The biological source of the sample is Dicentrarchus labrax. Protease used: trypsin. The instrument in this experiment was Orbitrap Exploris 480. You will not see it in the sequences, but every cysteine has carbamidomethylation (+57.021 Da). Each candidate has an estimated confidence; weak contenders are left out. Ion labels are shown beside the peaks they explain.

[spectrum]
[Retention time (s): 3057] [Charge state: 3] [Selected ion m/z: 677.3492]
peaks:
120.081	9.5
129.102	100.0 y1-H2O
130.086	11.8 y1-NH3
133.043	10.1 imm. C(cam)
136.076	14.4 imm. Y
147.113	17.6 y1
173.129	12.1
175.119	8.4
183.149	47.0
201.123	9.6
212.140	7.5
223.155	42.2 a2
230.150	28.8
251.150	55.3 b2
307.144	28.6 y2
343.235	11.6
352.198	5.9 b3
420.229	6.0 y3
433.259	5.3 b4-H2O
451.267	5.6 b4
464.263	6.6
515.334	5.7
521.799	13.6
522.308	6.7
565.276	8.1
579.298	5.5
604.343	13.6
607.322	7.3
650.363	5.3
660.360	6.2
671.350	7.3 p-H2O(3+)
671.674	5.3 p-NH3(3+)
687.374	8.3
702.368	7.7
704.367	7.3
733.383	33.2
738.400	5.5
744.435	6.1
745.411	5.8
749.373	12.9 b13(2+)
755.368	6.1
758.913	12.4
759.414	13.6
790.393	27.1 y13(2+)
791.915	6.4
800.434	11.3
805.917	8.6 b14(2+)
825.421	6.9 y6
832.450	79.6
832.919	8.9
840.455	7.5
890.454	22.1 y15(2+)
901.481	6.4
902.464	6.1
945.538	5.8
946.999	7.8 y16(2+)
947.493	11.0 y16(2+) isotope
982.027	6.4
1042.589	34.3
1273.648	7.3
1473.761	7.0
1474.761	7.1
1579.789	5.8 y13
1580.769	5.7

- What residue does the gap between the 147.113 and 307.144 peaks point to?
  The peaks are 160.031 apart, matching cysteine (C) with carbamidomethylation with residue mass 160.031.

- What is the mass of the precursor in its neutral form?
  2029.026 Da, the result of (m/z minus 1.00728) times 3.

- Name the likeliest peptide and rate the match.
  HLTVPVSERAN[+0.9840]YELLCK (prob. 90%)